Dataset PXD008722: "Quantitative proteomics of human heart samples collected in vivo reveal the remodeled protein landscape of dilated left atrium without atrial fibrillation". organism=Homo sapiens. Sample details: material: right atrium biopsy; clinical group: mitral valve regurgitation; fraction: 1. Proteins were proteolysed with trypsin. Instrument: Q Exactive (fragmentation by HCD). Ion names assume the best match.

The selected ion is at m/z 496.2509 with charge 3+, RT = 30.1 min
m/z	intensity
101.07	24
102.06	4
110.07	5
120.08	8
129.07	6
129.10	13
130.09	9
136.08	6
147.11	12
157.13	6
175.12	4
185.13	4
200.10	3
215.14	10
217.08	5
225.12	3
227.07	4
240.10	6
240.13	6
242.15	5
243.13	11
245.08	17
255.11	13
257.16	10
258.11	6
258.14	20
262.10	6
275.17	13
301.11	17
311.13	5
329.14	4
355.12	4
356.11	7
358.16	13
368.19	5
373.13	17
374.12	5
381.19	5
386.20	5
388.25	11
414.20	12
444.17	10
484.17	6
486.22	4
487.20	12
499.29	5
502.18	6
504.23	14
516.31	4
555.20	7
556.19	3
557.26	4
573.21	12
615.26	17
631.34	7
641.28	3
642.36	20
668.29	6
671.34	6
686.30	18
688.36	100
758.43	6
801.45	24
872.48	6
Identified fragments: imm Q (101.07), imm E (102.06), y1-H2O (129.10), y1-NH3 (130.09), y1 (147.11), int(AL-CO) (157.13), int(AL) (185.13), int(QA) (200.10), a2 (215.14), int(ED-CO) (217.08), b2-H2O (225.12), int(ED-H2O) (227.07), int(EQ-H2O) (240.10), int(QL) (242.15), b2 (243.13), int(ED) (245.08), y2-H2O (257.16), int(EQ) (258.11), y2-NH3 (258.14), y2 (275.17), int(GS(fo)Q) (301.11), int(EQA-H2O) (311.13), int(EQA) (329.14), int(DEQ-H2O) (355.12), int(EDE-H2O) (356.11), b3 (358.16), int(DEQ) (373.13), int(EDE) (374.12), y3 (388.25), int(LGS(fo)Q) (414.20), int(DEQA) (444.17), b4 (487.20), y4-NH3 (499.29), int(EDEQ) (502.18), y4 (516.31), b5 (615.26), y5 (631.34), b6-H2O (668.29), y6-NH3 (671.34), b6 (686.30), y6 (688.36), y7 (801.45), y8 (872.48)
Top candidate: IEDEQALGS(fo)QLQK (high)
Mods: formylation on S9
Calculated monoisotopic mass: 1485.7311 Da
Share of listed intensity explained: 77%
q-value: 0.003
Source protein: Myosin-7 (MYH7, P12883)
Location: 1094-1106
Protein's organism: Homo sapiens
Precursor neutral mass: 1485.731 Da